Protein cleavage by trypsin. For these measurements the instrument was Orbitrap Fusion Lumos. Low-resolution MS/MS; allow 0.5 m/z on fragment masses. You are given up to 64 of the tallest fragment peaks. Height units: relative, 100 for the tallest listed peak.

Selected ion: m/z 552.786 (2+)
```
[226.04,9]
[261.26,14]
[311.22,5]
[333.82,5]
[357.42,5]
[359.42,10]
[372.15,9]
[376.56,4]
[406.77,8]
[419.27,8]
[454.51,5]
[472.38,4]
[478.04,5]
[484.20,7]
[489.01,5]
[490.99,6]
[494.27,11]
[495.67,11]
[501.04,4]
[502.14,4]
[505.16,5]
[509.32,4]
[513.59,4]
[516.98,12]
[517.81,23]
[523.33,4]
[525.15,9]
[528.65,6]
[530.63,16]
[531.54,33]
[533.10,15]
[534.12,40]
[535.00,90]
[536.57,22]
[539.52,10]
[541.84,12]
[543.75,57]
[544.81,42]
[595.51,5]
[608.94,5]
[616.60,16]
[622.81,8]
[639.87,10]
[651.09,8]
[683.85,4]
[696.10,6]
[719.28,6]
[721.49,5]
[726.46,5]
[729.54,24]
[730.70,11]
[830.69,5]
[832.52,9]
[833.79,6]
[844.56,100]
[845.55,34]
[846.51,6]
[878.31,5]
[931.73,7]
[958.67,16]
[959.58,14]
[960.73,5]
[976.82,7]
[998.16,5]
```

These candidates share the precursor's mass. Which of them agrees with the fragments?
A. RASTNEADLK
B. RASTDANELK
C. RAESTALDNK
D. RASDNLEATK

Chosen: C (RAESTALDNK).

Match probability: 0.98
Peak assignments: y2 261.26 | b3 357.42 | y4-NH3 472.38 | precursor-H2O^2+ 543.75 | b6 616.60 | b7 729.54 | b7 13C 730.70 | b8 844.56 | b8 13C 845.55 | b9 958.67